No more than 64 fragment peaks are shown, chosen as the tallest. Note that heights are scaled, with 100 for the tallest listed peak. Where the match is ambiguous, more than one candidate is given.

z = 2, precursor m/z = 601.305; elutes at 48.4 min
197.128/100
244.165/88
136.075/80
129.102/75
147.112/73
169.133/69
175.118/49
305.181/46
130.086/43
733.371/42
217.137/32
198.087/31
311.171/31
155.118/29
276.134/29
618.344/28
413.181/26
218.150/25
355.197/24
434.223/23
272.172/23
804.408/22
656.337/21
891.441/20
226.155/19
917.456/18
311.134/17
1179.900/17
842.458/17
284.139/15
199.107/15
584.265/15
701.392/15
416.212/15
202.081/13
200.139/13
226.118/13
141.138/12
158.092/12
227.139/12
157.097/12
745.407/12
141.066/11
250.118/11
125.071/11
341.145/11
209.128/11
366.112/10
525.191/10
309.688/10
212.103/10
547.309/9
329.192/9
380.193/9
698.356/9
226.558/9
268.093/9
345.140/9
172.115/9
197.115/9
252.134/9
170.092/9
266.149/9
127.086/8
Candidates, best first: {"(+26)-LGNSADALESAK": "90%"}
Mods: an acetaldehyde adduct on the N-terminus; Intensity explained: 44%; Protein: Peroxisomal membrane protein 11B (PEX11B, O96011); Location: 61-72; Residues the ladder does not order: L1-G2
Assignments: 129.102 (y1-H2O), 130.086 (y1-NH3), 147.112 (y1), 169.133 (a2), 197.128 (b2), 200.139 (y2-H2O), 218.150 (y2), 305.181 (y3), 311.171 (b3), 345.140 (internal-SADA), 380.193 (b4-H2O), 416.212 (y4-H2O), 434.223 (y4), 547.309 (y5), 584.265 (b6), 618.344 (y6), 733.371 (y7), 804.408 (y8), 891.441 (y9)

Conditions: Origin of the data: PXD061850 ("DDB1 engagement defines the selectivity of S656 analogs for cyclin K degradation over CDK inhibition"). The analysed material came from Homo sapiens. Sample conditions: strain: OCI-AML5; material: cells. The enzyme used for digestion was trypsin. Measured on Q Exactive HF (HCD).